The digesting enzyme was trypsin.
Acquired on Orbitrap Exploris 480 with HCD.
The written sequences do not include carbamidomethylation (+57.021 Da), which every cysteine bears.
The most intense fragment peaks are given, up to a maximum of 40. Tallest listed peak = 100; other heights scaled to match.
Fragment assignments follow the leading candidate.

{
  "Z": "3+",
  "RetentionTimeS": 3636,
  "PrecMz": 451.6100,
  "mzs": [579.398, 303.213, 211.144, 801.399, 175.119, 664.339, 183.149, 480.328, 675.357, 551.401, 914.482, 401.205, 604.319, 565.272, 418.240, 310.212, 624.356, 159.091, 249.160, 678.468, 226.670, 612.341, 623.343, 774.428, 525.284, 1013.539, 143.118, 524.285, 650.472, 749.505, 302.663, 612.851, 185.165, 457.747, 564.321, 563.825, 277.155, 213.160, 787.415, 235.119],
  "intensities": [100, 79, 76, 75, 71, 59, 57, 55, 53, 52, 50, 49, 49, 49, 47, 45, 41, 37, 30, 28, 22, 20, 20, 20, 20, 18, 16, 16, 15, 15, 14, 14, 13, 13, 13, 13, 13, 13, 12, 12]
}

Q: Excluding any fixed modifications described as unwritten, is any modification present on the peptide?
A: Yes, this peptide carries deamidation on N9.

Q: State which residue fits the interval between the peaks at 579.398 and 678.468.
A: Peak-to-peak difference 99.070; matches valine (V), residue mass 99.068.

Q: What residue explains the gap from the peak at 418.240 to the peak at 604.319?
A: With a residue mass of 186.079, tryptophan (W) matches the gap of 186.079.

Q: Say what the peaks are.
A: y1 +R (175.119), y2 +K (303.213), y3 +N(deam) (418.240), y4 +W (604.319), y4^2 (302.663), y5 +A (675.357), y6 +V (774.428), b4 (480.328), b5 +V (579.398), b6 +V (678.468), b7 +A (749.505), a5 (551.401), a6 (650.472), internal PI-CO (183.149), internal IV-CO (185.165), internal PI (211.144), internal IV (213.160), internal PIV (310.212), Imm-W (159.091)

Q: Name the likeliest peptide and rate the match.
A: LRPIVVAWN(deam)KR
Probability: 0.99

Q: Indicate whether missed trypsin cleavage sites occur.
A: Number missed: 1, directly after K10.

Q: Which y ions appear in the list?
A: y1, y2, y3, y4, y5 and y6.

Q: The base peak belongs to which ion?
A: m/z 579.398 is identified as b5, representing the first 5 residues (LRPIV), charge 1+.